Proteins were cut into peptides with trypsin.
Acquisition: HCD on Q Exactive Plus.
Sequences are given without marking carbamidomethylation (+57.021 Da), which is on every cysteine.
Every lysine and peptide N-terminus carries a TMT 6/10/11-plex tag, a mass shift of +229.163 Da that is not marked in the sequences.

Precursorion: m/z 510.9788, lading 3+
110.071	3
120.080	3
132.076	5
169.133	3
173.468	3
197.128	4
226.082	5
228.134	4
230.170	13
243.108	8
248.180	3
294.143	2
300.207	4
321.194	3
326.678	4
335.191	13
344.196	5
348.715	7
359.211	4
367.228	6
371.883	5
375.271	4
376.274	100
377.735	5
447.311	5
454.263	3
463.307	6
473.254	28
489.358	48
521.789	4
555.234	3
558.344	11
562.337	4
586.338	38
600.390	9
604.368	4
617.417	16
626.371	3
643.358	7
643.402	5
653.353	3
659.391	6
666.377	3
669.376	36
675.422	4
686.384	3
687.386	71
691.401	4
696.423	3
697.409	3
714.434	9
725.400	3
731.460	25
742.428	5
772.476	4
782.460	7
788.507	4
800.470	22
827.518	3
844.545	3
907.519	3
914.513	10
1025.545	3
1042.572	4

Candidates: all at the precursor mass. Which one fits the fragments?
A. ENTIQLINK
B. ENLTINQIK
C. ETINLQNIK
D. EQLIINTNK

Selected: B, ENLTINQIK. b and y ion matches: 5 for A, 12 for B, 8 for C and 2 for D.

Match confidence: 99%
Fragment ions:
ion	m/z
internal NL	228.134
whole tag	230.170
internal NQ	243.108
b1	359.211
y1	376.274
b2	473.254
y2	489.358
a3	558.344
b3	586.338
y3-NH3	600.390
y3	617.417
a4	659.391
b4-H2O	669.376
b4	687.386
y4-NH3	714.434
y4	731.460
a5	772.476
b5-H2O	782.460
b5	800.470
y5-NH3	827.518
y5	844.545
b6	914.513
b7-NH3	1025.545
b7	1042.572